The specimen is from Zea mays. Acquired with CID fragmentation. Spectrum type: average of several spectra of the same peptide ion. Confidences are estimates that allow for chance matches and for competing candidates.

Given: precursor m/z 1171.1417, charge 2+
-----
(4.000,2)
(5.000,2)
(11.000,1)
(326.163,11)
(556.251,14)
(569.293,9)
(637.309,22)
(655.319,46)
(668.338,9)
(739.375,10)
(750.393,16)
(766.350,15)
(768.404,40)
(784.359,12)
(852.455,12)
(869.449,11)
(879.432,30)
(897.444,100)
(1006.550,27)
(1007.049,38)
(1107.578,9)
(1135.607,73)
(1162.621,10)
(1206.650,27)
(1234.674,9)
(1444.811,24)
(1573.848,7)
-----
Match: LSEPEVLEPLVPSVLANLEHR (0.99)
Modified residues: none
Calculated mass: 2340.2689 Da
Ion assignments: [(326.163, "internal PEV"), (556.251, "b5+"), (637.309, "b6-H2O+"), (655.319, "b6+"), (668.338, "y5+"), (739.375, "y6+"), (750.393, "b7-H2O+"), (768.404, "b7+"), (852.455, "y7+"), (869.449, "a8+"), (879.432, "b8-H2O+"), (897.444, "b8+"), (1006.550, "y18++"), (1007.049, "y18++ isotope"), (1107.578, "b10+"), (1135.607, "y10+"), (1162.621, "precursor-NH3++"), (1206.650, "b11+"), (1234.674, "y11+"), (1444.811, "y13+"), (1573.848, "y14+")]